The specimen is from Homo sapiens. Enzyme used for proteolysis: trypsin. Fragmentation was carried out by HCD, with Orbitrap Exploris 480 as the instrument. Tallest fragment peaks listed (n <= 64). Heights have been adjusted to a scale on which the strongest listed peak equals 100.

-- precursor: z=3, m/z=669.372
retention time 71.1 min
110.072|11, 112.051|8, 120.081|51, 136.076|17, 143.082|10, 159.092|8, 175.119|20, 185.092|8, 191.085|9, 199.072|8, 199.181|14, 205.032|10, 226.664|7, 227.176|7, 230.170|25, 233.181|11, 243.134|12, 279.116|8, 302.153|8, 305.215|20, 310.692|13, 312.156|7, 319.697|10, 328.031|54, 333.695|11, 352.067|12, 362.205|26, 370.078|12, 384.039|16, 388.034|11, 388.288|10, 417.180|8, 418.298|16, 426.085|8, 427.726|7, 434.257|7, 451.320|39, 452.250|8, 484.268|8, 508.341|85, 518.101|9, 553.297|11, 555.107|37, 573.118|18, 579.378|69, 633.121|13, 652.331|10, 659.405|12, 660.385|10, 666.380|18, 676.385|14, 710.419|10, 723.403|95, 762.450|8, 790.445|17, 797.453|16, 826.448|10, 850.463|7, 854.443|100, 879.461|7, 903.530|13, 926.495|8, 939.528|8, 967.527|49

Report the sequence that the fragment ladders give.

The neutral mass of the precursor (m/z 669.372, 3+) is 2005.094 Da.

Here is the y series, read from the C-terminus and starting from water plus a proton (19.018):
y1 451.320: +432.302 = K(+304.21)
y2 508.341: +57.021 = G
y3 579.378: +71.037 = A
y4 710.419: +131.041 = M
y5 797.453: +87.034 = S
y6 926.495: +129.042 = E
End of the y ladder to MH+: 1079.61 = an unassigned stretch

b ions, from the N-terminus, starting at a proton (1.007):
b1 452.250: +451.243 = M(+15.99) with the terminal +304.21
b2 553.297: +101.047 = T
b3 666.380: +113.083 = L/I
b4 723.403: +57.023 = G
b5 854.443: +131.040 = M
b6 967.527: +113.084 = L/I

b 967.527 plus y 926.495 differs from the neutral mass plus two protons by 113.09 = L/I

Peptide match [TMTpro]-M[Oxidation]TIGMLIESMAGK[TMTpro]; calc. mass 2005.091 Da. The mass differences alone cannot distinguish L from I.

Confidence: confident
Fragment matches: 451.320: y1; 508.341: y2; 579.378: y3; 710.419: y4; 797.453: y5; 926.495: y6; 452.250: b1; 553.297: b2; 666.380: b3; 723.403: b4; 854.443: b5; 967.527: b6; 659.405: b4-CH4SO; 790.445: b5-CH4SO; 903.530: b6-CH4SO; 826.448: a5; 939.528: a6; 199.181: LI-CO internal; 227.176: LI internal; 243.134: IE internal; 302.153: IGM internal; 305.215: cleaved tag